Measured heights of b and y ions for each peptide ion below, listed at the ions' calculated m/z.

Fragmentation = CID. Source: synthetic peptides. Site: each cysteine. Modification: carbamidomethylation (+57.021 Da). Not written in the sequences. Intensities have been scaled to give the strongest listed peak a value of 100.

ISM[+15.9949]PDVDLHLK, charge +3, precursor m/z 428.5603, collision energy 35
[147.1128,2] [y1]
[199.1315,2] [y3(2+)]
[201.1234,15] [b2]
[255.6736,13] [y4(2+)]
[260.1969,3] [y2]
[313.1870,4] [y5(2+)]
[348.1588,4] [b3]
[362.7213,21] [y6(2+)]
[397.2558,5] [y3]
[420.2347,8] [y7(2+)]
[445.2115,1] [b4]
[468.7611,47] [y8(2+)]
[510.3398,14] [y4]
[512.7421,2] [b9(2+)]
[542.2788,54] [y9(2+)]
[560.2385,14] [b5]
[569.2841,4] [b10(2+)]
[585.7948,100] [y10(2+)]
[625.3668,13] [y5]
[659.3069,1] [b6]
[724.4352,5] [y6]
[774.3339,3] [b7]
[839.4622,2] [y7]
[887.4179,1] [b8]
[936.5149,18] [y8]
[1024.4768,1] [b9]

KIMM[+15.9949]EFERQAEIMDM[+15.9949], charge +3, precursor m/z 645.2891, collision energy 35
[187.1170,1] [b3(2+)]
[242.1863,2] [b2]
[281.0802,13] [y2]
[325.1560,1] [b5(2+)]
[373.2268,1] [b3]
[412.1207,17] [y3]
[463.2115,3] [b7(2+)]
[505.2257,5] [y8(2+)]
[520.2622,1] [b4]
[525.2047,12] [y4]
[541.2621,7] [b8(2+)]
[569.7470,4] [y9(2+)]
[605.2914,8] [b9(2+)]
[640.8099,1] [b10(2+)]
[649.3048,1] [b5]
[654.2473,2] [y5]
[705.3312,36] [b11(2+)]
[725.2844,4] [y6]
[761.8733,97] [b12(2+)]
[781.3202,3] [y12(2+)]
[796.3732,3] [b6]
[827.3935,100] [b13(2+)]
[846.8405,7] [y13(2+)]
[853.3430,2] [y7]
[884.9070,81] [b14(2+)]
[903.3825,6] [y14(2+)]
[925.4158,4] [b7]
[1009.4442,2] [y8]
[1138.4867,1] [y9]
[1280.6125,1] [b10]
[1285.5552,1] [y10]
[1414.5978,1] [y11]

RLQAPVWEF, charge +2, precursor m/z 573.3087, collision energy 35
[166.0863,3] [y1]
[235.1477,1] [b4(2+)]
[270.1924,1] [b2]
[283.6741,1] [b5(2+)]
[295.1288,7] [y2]
[333.2083,1] [b6(2+)]
[398.2510,7] [b3]
[426.2480,13] [b7(2+)]
[469.2881,17] [b4]
[481.2082,15] [y3]
[490.7693,100] [b8(2+)]
[566.3409,1] [b5]
[580.2766,1] [y4]
[665.4093,30] [b6]
[677.3293,12] [y5]
[748.3665,5] [y6]
[851.4886,33] [b7]
[876.4250,1] [y7]
[980.5312,24] [b8]
[989.5091,1] [y8]

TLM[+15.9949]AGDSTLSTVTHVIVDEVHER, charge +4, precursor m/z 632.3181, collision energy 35
[180.7678,1] [y4(3+)]
[215.1390,3] [b2]
[221.1139,1] [y3(2+)]
[262.1243,1] [y6(3+)]
[270.6481,1] [y4(2+)]
[295.1471,1] [y7(3+)]
[304.1616,1] [y2]
[332.8418,1] [y8(3+)]
[335.1694,1] [y5(2+)]
[362.1744,1] [b3]
[365.8646,1] [y9(3+)]
[392.6828,1] [y6(2+)]
[411.5509,1] [y10(3+)]
[433.2115,1] [b4]
[441.2205,1] [y3]
[442.2170,1] [y7(2+)]
[445.2335,1] [y11(3+)]
[478.2563,1] [y12(3+)]
[490.2330,1] [b5]
[511.9388,1] [y13(3+)]
[540.2889,1] [y4]
[540.9495,2] [y14(3+)]
[548.2933,1] [y9(2+)]
[605.2599,2] [b6]
[612.3268,1] [y16(3+)]
[616.8228,6] [y10(2+)]
[641.3375,1] [y17(3+)]
[667.3466,3] [y11(2+)]
[669.3315,1] [y5]
[679.6797,2] [y18(3+)]
[692.2920,1] [b7]
[698.6869,10] [y19(3+)]
[716.3428,3] [b14(2+)]
[716.8808,3] [y12(2+)]
[722.3660,25] [y20(3+)]
[741.7036,1] [b21(3+)]
[765.8771,4] [b15(2+)]
[767.4046,4] [y13(2+)]
[771.3777,100] [y21(3+)]
[784.3584,2] [y6]
[784.7178,2] [b22(3+)]
[793.3397,2] [b8]
[810.9207,9] [y14(2+)]
[822.4191,1] [b16(2+)]
[867.4626,3] [y15(2+)]
[871.9533,1] [b17(2+)]
[883.4268,1] [y7]
[906.4237,1] [b9]
[917.9865,1] [y16(2+)]
[929.4667,1] [b18(2+)]
[961.5025,2] [y17(2+)]
[993.4557,1] [b10]
[996.5109,1] [y8]
[1019.0160,1] [y18(2+)]
[1043.5222,1] [b20(2+)]
[1047.5267,2] [y19(2+)]
[1083.0453,1] [y20(2+)]
[1094.5034,1] [b11]
[1095.5793,1] [y9]
[1294.6195,1] [b13]
[1333.6859,1] [y11]

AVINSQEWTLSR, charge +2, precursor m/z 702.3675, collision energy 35
[262.1510,18] [y2]
[284.1969,8] [b3]
[375.2350,22] [y3]
[396.2060,1] [y6(2+)]
[398.2398,6] [b4]
[460.2352,1] [y7(2+)]
[476.2827,50] [y4]
[485.2718,8] [b5]
[503.7513,2] [y8(2+)]
[560.7727,8] [y9(2+)]
[613.3304,9] [b6]
[617.3148,100] [y10(2+)]
[662.3621,39] [y5]
[742.3730,18] [b7]
[791.4046,25] [y6]
[919.4632,24] [y7]
[928.4523,18] [b8]
[1006.4952,34] [y8]
[1029.5000,11] [b9]
[1120.5382,45] [y9]
[1142.5841,18] [b10]
[1229.6161,5] [b11]
[1233.6222,10] [y10]

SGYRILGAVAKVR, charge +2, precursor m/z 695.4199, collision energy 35
[274.1874,5] [y2]
[308.1241,7] [b3]
[322.2161,1] [y6(2+)]
[350.7269,2] [y7(2+)]
[374.2110,1] [b7(2+)]
[402.2823,7] [y3]
[407.2689,2] [y8(2+)]
[409.7296,2] [b8(2+)]
[459.2638,1] [b9(2+)]
[463.8109,1] [y9(2+)]
[464.2252,38] [b4]
[473.3195,17] [y4]
[494.7823,2] [b10(2+)]
[541.8615,13] [y10(2+)]
[558.8298,2] [b11(2+)]
[572.3879,15] [y5]
[577.3093,8] [b5]
[608.3641,40] [b12(2+)]
[623.3931,10] [y11(2+)]
[643.4250,22] [y6]
[651.9039,8] [y12(2+)]
[690.3933,1] [b6]
[700.4464,49] [y7]
[747.4148,4] [b7]
[813.5305,100] [y8]
[818.4519,18] [b8]
[917.5203,32] [b9]
[926.6146,95] [y9]
[988.5574,52] [b10]
[1082.7157,1] [y10]
[1116.6523,35] [b11]
[1215.7208,45] [b12]